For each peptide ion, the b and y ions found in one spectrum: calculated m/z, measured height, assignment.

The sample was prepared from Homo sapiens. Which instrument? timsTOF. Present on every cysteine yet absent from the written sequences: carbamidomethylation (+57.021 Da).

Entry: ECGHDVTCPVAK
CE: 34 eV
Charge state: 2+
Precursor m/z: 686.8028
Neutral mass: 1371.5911
218.150;43 [y2] 290.081;80 [b2] 347.102;54 [b3] 414.271;100 [y4]
484.161;20 [b4] 574.302;23 [y5] 599.188;46 [b5] 675.349;40 [y6]
698.256;53 [b6] 774.418;49 [y7] 799.304;36 [b7] 889.445;33 [y8]
959.335;31 [b8] 1026.504;48 [y9] 1056.387;28 [b9] 1083.525;16 [y10]
1155.456;19 [b10] 1226.493;17 [b11]
END

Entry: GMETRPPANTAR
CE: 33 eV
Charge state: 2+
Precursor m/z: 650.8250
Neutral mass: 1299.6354
318.112;52 [b3] 461.247;54 [y4] 575.261;52 [b5] 629.337;47 [y6]
726.389;100 [y7] 954.446;30 [b9] 1055.494;30 [b10] 1126.531;42 [b11]
END

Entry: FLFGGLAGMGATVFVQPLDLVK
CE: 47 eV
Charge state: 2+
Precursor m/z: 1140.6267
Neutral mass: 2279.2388
635.355;60 [b6] 684.429;100 [y6] 706.392;48 [b7] 763.414;50 [b8]
812.488;41 [y7] 894.454;39 [b9] 911.556;69 [y8] 951.476;25 [b10]
1022.513;21 [b11] 1058.625;19 [y9] 1123.560;25 [b12] 1222.629;95 [b13]
1258.741;58 [y11] 1386.799;32 [y13] 1468.766;29 [b15] 1596.824;22 [b16]
END

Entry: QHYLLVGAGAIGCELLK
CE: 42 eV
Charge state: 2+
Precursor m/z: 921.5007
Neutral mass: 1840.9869
655.356;57 [b5] 719.376;31 [y6] 754.425;76 [b6] 832.460;55 [y7]
882.483;100 [b8] 1180.647;39 [b12]
END

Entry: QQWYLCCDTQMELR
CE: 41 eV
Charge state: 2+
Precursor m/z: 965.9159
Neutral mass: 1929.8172
257.124;96 [b2] 288.203;52 [y2] 417.246;50 [y3] 443.204;68 [b3]
548.286;44 [y4] 606.267;35 [b4] 676.345;46 [y5] 719.351;62 [b5]
777.392;42 [y6] 879.382;47 [b6] 1052.450;30 [y8] 1154.439;62 [b8]
1212.481;41 [y9] 1255.487;76 [b9] 1325.565;100 [y10] 1488.628;40 [y11]
1514.586;54 [b11]
END

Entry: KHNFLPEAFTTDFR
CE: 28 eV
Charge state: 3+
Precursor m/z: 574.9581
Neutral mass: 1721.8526
320.682;63 [b5++] 393.693;66 [y6++] 437.214;55 [y3] 469.248;100 [b8++]
538.262;41 [y4] 542.259;66 [y9++] 542.782;37 [b9++] 593.306;79 [b10++]
639.310;41 [y5] 640.357;45 [b5] 786.378;40 [y6] 857.415;34 [y7]
866.452;20 [b7] 937.489;23 [b8] 986.458;19 [y8] 1083.510;27 [y9]
1084.557;23 [b9]
END

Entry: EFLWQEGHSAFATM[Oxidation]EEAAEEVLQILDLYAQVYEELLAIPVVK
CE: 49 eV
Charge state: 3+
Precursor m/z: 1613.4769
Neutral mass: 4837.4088
442.302;100 [y4] 555.386;40 [y5] 626.424;70 [y6] 1205.021;58 [b21++]
1372.809;33 [y12]
END

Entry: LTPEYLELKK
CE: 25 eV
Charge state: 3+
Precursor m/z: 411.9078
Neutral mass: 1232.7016
215.139;34 [b2] 275.208;19 [y2] 510.292;100 [y8++] 517.334;25 [y4]
560.816;28 [y9++] 630.419;19 [y5] 793.482;34 [y6] 922.524;24 [y7]
END

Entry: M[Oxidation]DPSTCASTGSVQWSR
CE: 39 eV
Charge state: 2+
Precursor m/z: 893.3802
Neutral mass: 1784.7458
262.151;100 [y2] 263.070;45 [b2] 447.154;74 [b4] 448.230;76 [y3]
548.202;34 [b5] 576.289;30 [y4] 675.357;33 [y5] 708.233;90 [b6]
762.389;83 [y6] 779.270;64 [b7] 819.411;70 [y7] 920.458;69 [y8]
967.350;72 [b9] 1007.490;48 [y9] 1078.528;53 [y10] 1210.471;39 [b12]
1238.558;42 [y11] 1339.606;27 [y12]
END